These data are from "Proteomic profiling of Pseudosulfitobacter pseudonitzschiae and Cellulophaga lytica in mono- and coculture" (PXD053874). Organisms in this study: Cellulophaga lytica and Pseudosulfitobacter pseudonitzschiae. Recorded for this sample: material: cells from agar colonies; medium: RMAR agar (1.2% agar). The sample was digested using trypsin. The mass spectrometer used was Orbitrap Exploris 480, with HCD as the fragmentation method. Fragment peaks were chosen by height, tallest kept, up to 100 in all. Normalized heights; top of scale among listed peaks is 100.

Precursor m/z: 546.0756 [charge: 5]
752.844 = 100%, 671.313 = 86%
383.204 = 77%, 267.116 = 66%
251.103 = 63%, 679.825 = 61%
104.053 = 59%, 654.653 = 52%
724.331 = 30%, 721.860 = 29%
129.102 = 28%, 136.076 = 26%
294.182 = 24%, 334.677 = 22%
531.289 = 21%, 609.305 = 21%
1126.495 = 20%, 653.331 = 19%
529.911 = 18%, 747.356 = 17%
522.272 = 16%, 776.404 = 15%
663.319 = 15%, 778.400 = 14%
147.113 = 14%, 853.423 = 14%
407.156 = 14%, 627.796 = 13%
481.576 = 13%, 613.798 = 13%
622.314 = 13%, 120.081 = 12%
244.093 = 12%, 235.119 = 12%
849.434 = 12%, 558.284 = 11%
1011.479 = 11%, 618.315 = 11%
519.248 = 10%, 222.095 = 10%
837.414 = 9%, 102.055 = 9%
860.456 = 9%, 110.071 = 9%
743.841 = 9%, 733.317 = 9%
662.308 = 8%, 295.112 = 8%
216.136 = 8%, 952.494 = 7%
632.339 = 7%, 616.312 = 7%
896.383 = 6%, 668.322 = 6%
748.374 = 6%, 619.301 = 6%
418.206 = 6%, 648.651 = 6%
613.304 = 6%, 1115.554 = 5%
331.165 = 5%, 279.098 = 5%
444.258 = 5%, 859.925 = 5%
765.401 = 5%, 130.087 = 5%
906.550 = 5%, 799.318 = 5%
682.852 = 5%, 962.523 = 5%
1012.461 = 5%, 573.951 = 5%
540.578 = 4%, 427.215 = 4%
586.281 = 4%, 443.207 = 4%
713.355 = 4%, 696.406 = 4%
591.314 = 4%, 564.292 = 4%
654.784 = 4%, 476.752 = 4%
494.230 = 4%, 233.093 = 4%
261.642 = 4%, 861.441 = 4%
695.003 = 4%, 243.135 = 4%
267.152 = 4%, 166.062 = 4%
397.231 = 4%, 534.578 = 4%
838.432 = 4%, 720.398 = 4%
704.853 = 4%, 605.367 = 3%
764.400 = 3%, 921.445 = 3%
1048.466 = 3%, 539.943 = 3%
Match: RSSLFNTDRIDHLYQDPHIENR
Estimated confidence: 99%
Formula: C117H180N38O38 | Precursor mass error: +3.5 ppm | Intensity explained: 27% | Backbone bonds with an ion: 12 of 21 | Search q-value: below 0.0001 | From protein: GDP-mannose 4,6-dehydratase (gmd, F0R9U1) | Position in protein: 37-58 | Taxon: Cellulophaga lytica | Order not shown by the fragments: R1-L4, F5-N6, T7-D8, R9-D11, E20-R22
Fragment ions: {"y6++": 383.20, "b16+++": 654.65, "b12++": 721.86, "Y immonium": 136.08, "y5++": 334.68, "y4": 531.29, "b11++": 653.33, "b13++": 778.40, "internal YQD": 407.16, "b12+++": 481.58, "F immonium": 120.08, "y16++": 1011.48, "E immonium": 102.06, "H immonium": 110.07, "b15+++": 616.31, "y6-NH3": 748.37, "y3": 418.21, "b4": 444.26, "b14++": 859.93, "y6": 765.40, "y9++": 586.28, "b12-NH3++": 713.36, "b8": 921.45}